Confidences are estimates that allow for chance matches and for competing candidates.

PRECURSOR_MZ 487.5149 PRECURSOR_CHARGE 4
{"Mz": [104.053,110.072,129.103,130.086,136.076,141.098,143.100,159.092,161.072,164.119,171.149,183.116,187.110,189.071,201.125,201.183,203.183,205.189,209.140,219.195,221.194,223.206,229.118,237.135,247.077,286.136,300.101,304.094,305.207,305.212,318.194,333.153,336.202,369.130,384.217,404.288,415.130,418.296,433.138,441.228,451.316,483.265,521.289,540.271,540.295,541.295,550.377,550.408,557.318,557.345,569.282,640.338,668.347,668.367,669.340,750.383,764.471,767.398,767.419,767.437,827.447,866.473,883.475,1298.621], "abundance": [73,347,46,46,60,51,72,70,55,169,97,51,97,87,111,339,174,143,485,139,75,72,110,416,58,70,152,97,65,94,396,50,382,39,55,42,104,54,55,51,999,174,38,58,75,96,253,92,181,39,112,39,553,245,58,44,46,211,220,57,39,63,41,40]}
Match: HVVFGQVVEGMDVVK[+304.2054]
Chance of being right: 0.99
Formula: C81[13C]7H143N22[15N]O24S
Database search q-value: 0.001
Source protein: Peptidyl-prolyl cis-trans isomerase (Ahy_A03g016268, A0A0A6ZDN9)
Location: 133-147
Order not shown by the fragments: H1-V2, E9-M11
Peak labels:
- 104.053: imm(M)
- 110.072: imm(H)
- 201.125: internal VE-CO
- 209.140: a2
- 229.118: internal VE
- 237.135: b2
- 304.094: internal GMD
- 305.212: intact tag
- 318.194: b3-H2O
- 333.153: internal FGQ
- 336.202: b3
- 384.217: b7++
- 433.138: internal EGMD
- 451.316: y1
- 483.265: b4
- 540.295: b5
- 541.295: y7++
- 550.377: y2
- 668.347: b6
- 750.383: b7-NH3
- 764.471: y4
- 767.419: b7
- 866.473: b8
- 1298.621: b12

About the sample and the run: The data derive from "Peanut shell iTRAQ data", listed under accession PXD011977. Taxonomy: Arachis hypogaea. Sample details: run type: fraction series; material: shell; extract: high-pH reversed-phase peptide fraction; itraq channels: mixed treatment conditions. The peptides come from proteins digested with trypsin. Mass spectrometer used: TripleTOF 5600.